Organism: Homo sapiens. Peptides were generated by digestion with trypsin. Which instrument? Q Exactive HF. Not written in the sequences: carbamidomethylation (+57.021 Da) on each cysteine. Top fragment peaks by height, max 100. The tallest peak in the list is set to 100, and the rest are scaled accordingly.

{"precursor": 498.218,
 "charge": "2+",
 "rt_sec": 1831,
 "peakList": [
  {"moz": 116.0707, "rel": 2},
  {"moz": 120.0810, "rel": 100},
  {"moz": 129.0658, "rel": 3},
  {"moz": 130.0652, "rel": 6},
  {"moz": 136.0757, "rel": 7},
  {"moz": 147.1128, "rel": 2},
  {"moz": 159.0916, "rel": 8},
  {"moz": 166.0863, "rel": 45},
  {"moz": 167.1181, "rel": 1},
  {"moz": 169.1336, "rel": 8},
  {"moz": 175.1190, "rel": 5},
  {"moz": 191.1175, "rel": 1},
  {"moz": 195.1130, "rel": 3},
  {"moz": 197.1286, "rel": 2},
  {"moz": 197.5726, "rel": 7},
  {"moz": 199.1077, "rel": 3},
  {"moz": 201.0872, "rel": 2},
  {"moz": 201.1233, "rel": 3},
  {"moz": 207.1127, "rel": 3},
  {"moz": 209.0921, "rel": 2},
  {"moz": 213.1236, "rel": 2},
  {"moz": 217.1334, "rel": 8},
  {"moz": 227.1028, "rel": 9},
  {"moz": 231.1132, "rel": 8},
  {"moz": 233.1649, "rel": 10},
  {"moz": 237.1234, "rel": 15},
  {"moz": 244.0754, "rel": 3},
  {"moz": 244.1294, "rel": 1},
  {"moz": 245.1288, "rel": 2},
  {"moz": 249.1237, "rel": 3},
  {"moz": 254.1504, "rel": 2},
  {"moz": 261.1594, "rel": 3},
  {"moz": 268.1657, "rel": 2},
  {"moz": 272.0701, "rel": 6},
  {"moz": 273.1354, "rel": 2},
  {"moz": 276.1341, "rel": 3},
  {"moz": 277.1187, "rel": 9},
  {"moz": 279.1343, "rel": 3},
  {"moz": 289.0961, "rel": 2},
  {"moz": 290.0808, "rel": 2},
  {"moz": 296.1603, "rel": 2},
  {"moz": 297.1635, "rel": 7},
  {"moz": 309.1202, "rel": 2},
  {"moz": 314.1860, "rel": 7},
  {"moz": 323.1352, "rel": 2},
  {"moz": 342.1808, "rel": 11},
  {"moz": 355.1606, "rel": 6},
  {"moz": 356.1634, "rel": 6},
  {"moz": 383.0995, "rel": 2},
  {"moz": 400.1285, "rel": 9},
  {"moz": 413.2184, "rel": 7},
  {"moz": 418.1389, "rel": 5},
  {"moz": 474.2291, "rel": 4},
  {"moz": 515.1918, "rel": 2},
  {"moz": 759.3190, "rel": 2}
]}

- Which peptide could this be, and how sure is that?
  ECQPPFAF (confidence 95%)

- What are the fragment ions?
  166.0863: y1, 237.1234: y2, 290.0808: b2, 418.1389: b3, 515.1918: b4, 759.3190: b6, 272.0701: b2-H2O, 400.1285: b3-H2O, 167.1181: internal PP-CO, 195.1130: internal PP, 217.1334: internal PF-CO, 245.1288: internal PF, 289.0961: internal CQ, 342.1808: internal PPF, 413.2184: internal PPFA, 120.0810: Imm-F

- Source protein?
  Integrin beta-2 (ITGB2, P05107), residues 197 to 204.

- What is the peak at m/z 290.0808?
  The peak at m/z 290.0808 comes from b2, that is, the first 2 residues (EC), charge 1+.